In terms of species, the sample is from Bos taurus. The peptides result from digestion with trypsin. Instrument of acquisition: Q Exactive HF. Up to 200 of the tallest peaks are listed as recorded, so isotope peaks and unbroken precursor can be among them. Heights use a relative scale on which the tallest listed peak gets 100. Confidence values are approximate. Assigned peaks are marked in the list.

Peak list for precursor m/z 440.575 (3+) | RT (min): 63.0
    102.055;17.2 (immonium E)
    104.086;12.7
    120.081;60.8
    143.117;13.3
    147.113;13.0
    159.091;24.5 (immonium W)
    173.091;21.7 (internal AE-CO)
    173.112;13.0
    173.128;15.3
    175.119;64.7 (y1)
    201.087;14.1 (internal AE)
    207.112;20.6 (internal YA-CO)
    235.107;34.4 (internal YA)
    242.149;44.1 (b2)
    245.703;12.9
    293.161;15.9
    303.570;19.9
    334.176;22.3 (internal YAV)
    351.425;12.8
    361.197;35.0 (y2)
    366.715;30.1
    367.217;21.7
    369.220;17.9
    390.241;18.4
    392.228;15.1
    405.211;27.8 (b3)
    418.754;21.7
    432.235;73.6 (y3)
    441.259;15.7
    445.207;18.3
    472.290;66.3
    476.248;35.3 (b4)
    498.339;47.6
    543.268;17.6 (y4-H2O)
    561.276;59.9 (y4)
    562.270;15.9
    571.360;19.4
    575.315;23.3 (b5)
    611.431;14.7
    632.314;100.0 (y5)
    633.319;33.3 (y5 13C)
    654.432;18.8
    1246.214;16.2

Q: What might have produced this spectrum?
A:
  LQYAVIAEAWR | confident

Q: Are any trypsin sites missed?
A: No.

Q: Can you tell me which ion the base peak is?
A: Ion: y5. m/z: 632.314. Corresponds to the last 5 residues (AEAWR), charge 1+.

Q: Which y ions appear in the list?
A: y1, y2, y3, y4 and y5.